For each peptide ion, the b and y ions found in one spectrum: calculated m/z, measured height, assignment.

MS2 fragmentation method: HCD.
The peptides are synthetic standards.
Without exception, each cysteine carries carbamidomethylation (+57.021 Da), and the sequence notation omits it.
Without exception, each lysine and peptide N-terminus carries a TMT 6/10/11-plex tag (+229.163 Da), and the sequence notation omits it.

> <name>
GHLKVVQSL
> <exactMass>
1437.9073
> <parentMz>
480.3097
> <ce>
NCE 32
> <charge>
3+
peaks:
mz[110.0706]=20 immonium H
mz[132.1019]=150 y1
mz[212.6289]=50 b2²⁺
mz[219.1339]=230 y2
mz[269.1710]=40 b3²⁺
mz[287.1917]=20 b1
mz[347.1925]=20 y3
mz[424.2506]=250 b2
mz[447.7999]=659 b4²⁺
mz[497.3341]=759 b5²⁺
mz[546.8683]=999 b6²⁺
mz[610.8976]=490 b7²⁺
mz[654.4136]=90 b8²⁺

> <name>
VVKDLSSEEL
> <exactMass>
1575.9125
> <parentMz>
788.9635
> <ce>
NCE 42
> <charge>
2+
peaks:
mz[132.1019]=125 y1
mz[329.2386]=999 b1
mz[428.3070]=446 b2
mz[507.3416]=214 b5²⁺
mz[550.8576]=303 b6²⁺
mz[594.3737]=196 b7²⁺
mz[658.8950]=196 b8²⁺
mz[723.4162]=89 b9²⁺
mz[785.5649]=18 b3
mz[900.5919]=125 b4
mz[1013.6760]=36 b5
mz[1100.7080]=18 b6
mz[1149.6200]=36 y8
mz[1248.6885]=36 y9

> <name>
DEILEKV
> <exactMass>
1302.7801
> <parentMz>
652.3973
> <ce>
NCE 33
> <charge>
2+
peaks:
mz[345.1971]=639 b1
mz[474.2397]=769 b2
mz[475.3441]=609 y2
mz[587.3238]=629 b3
mz[593.8578]=999 b6²⁺
mz[604.3867]=450 y3
mz[700.4079]=400 b4
mz[717.4708]=589 y4
mz[829.4504]=490 b5
mz[959.5975]=330 y6

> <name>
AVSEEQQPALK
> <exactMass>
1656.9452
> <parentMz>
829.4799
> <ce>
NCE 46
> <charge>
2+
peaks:
mz[301.2073]=999 b1
mz[376.2757]=460 y1
mz[400.2757]=460 b2
mz[487.3078]=310 b3
mz[489.3598]=220 y2
mz[560.3969]=100 y3
mz[586.3297]=10 y8²⁺
mz[616.3503]=410 b4
mz[657.4497]=420 y4
mz[745.3929]=390 b5
mz[785.5082]=10 y5
mz[873.4515]=230 b6
mz[1001.5101]=90 b7

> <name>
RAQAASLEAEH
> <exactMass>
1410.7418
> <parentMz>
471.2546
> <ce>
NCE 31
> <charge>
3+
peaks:
mz[156.0768]=966 y1
mz[285.1194]=65 y2
mz[293.1871]=16 b3²⁺
mz[356.1565]=49 y3
mz[364.2242]=33 b5²⁺
mz[407.7403]=98 b6²⁺
mz[457.3084]=65 b2
mz[464.2823]=213 b7²⁺
mz[485.1991]=33 y4
mz[528.8036]=999 b8²⁺
mz[564.3221]=720 b9²⁺
mz[628.8434]=884 b10²⁺
mz[685.3151]=16 y6
mz[727.4412]=16 b5
mz[814.4733]=33 b6
mz[927.5573]=33 b7
mz[1056.6000]=49 b8

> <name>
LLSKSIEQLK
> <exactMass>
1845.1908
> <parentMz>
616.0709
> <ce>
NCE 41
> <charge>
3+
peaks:
mz[343.2543]=979 b1
mz[376.2757]=999 y1
mz[450.8178]=300 b4²⁺
mz[456.3383]=480 b2
mz[489.3598]=599 y2
mz[494.3338]=579 b5²⁺
mz[543.3704]=180 b3
mz[550.8758]=360 b6²⁺
mz[615.3971]=619 b7²⁺
mz[617.4184]=480 y3
mz[652.4211]=100 y7²⁺
mz[679.4264]=569 b8²⁺
mz[695.9371]=440 y8²⁺
mz[735.9684]=170 b9²⁺
mz[746.4610]=539 y4
mz[752.4792]=460 y9²⁺
mz[859.5450]=240 y5
mz[946.5771]=450 y6
mz[1229.7870]=110 b7

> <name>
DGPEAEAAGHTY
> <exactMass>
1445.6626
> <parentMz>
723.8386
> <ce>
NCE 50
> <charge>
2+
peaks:
mz[182.0812]=140 y1
mz[283.1288]=40 y2
mz[310.1454]=10 y6²⁺
mz[345.1971]=809 b1
mz[402.2186]=500 b2
mz[420.1878]=30 y3
mz[499.2714]=120 b3
mz[628.3140]=999 b4
mz[699.3511]=599 b5
mz[828.3937]=619 b6
mz[899.4308]=220 b7
mz[970.4679]=70 b8
mz[1027.4894]=30 b9

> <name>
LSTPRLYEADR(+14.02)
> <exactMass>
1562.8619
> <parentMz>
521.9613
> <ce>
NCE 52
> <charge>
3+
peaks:
mz[189.1346]=999 y1
mz[304.1616]=50 y2
mz[343.2543]=330 b1
mz[375.1987]=180 y3
mz[392.7476]=60 b5²⁺
mz[430.2863]=370 b2
mz[504.2412]=100 y4
mz[517.2749]=30 y8²⁺
mz[531.3340]=190 b3
mz[628.3867]=10 b4
mz[667.3046]=110 y5
mz[780.3887]=80 y6
mz[1033.5425]=10 y8

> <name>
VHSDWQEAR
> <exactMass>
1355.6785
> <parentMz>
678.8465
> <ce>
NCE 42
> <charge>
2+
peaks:
mz[175.1190]=749 y1
mz[246.1561]=749 y2
mz[329.2386]=529 b1
mz[334.6819]=160 b4²⁺
mz[375.1987]=60 y3
mz[427.7216]=110 b5²⁺
mz[466.2975]=280 b2
mz[491.7508]=140 b6²⁺
mz[503.2572]=80 y4
mz[553.3296]=80 b3
mz[556.2722]=50 b7²⁺
mz[668.3565]=659 b4
mz[689.3365]=999 y5
mz[804.3635]=70 y6
mz[854.4358]=130 b5
mz[891.3955]=220 y7
mz[982.4944]=70 b6
mz[1028.4545]=330 y8

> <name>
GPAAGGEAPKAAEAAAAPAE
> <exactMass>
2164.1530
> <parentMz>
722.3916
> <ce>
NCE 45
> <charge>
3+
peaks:
mz[148.0604]=220 y1
mz[219.0975]=490 y2
mz[287.1917]=250 b1
mz[316.1503]=999 y3
mz[384.2444]=40 b2
mz[387.1874]=100 y4
mz[455.2816]=330 b3
mz[526.3187]=360 b4
mz[583.3401]=260 b5
mz[600.2988]=10 y7
mz[640.3616]=360 b6
mz[647.8796]=330 b10²⁺
mz[683.3982]=320 b11²⁺
mz[718.9167]=280 b12²⁺
mz[769.4042]=719 b7
mz[783.4380]=739 b13²⁺
mz[818.9566]=400 b14²⁺
mz[840.4413]=370 b8
mz[854.4752]=170 b15²⁺
mz[889.9937]=40 b16²⁺
mz[937.4941]=20 b9

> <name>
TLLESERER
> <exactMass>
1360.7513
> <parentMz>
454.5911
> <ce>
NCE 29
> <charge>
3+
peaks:
mz[175.1190]=280 y1
mz[230.6350]=280 y3²⁺
mz[295.1562]=40 y4²⁺
mz[304.1616]=60 y2
mz[331.2179]=80 b1
mz[338.6723]=999 y5²⁺
mz[403.1936]=20 y6²⁺
mz[444.3019]=519 b2
mz[459.7356]=20 y7²⁺
mz[516.2776]=70 y8²⁺
mz[529.8058]=120 b7²⁺
mz[557.3860]=460 b3
mz[594.3271]=350 b8²⁺
mz[676.3373]=50 y5
mz[686.4286]=460 b4
mz[773.4606]=20 b5
mz[902.5032]=90 b6

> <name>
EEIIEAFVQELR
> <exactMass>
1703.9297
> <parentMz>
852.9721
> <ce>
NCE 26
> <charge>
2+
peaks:
mz[175.1190]=659 y1
mz[288.2030]=999 y2
mz[359.2128]=460 b1
mz[417.2456]=170 y3
mz[488.2554]=749 b2
mz[545.3042]=230 y4
mz[601.3395]=549 b3
mz[714.4235]=420 b4
mz[791.4410]=230 y6
mz[843.4661]=509 b5
mz[862.4781]=569 y7
mz[914.5032]=400 b6
mz[991.5208]=440 y8
mz[1061.5717]=370 b7
mz[1104.6047]=609 y9
mz[1160.6400]=410 b8
mz[1217.6888]=460 y10
mz[1346.7314]=330 y11
mz[1417.7412]=749 b10
mz[1530.8253]=350 b11